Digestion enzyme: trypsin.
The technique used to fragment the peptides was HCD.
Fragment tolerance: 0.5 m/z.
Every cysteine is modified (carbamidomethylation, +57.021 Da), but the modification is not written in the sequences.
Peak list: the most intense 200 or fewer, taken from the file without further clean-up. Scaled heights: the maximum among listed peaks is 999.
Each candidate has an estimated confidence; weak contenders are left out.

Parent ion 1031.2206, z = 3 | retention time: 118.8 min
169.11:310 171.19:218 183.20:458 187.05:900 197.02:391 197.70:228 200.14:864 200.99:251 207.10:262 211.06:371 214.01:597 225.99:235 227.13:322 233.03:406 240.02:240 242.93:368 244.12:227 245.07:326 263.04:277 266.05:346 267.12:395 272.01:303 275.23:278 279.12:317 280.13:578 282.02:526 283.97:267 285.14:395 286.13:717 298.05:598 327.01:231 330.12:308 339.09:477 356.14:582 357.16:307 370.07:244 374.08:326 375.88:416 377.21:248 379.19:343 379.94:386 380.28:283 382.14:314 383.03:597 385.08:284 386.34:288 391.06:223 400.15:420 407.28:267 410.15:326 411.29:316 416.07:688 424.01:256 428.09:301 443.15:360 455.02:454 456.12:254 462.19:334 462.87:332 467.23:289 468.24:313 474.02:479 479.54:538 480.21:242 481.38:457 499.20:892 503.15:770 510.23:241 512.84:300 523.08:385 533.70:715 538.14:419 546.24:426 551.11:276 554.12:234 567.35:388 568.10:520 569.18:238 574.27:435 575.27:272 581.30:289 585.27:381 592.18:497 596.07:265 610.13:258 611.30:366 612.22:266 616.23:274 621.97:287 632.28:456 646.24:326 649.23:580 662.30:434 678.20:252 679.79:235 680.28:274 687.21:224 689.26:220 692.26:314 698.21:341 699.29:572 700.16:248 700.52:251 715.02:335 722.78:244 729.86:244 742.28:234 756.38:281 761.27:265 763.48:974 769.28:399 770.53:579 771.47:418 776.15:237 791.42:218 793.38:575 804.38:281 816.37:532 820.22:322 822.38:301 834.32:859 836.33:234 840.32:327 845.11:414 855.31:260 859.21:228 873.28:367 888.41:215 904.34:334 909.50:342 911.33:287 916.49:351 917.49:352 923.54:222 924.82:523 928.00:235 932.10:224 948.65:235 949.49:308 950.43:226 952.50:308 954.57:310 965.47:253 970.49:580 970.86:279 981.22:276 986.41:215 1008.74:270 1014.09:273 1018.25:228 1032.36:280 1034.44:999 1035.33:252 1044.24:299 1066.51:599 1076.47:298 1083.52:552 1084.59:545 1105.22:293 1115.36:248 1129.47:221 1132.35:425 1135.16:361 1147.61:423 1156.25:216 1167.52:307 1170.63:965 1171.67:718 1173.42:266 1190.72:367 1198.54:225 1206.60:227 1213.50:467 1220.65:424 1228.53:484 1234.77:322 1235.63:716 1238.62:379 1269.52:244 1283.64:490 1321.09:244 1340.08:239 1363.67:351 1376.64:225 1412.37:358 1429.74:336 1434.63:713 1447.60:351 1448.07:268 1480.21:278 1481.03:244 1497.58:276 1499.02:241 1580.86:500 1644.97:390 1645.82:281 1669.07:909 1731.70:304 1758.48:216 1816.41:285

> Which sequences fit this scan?
TLAAAAPDQNIFFSPLSISLSLAM[Oxidation]LSLGAR
Match confidence: 99%

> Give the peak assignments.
{"187.05": "a2", "286.13": "b3", "416.07": "y4", "428.09": "b5", "499.20": "b6", "503.15": "y5", "596.07": "b7", "616.23": "y6", "763.48": "y7", "834.32": "y8", "1034.44": "y10", "1035.33": "y10+i", "1066.51": "b11", "1129.47": "b22^2 or y11-H2O", "1147.61": "y11", "1156.25": "b23-H2O^2", "1213.50": "b12", "1234.77": "y12", "1238.62": "b24^2", "1434.63": "y14", "1447.60": "b14", "1644.97": "y16", "1645.82": "y16+i", "1731.70": "y17"}

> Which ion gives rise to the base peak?
mz=1034.44; ion=y10; description=the last 10 residues (SLAMLSLGAR), charge 1+

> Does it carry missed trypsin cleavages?
It has none.

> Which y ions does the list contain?
y4, y5, y6, y7, y8, y10, y11, y12, y14, y16 and y17.

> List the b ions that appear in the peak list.
b3, b5, b6, b7, b11, b12, b14 and b24.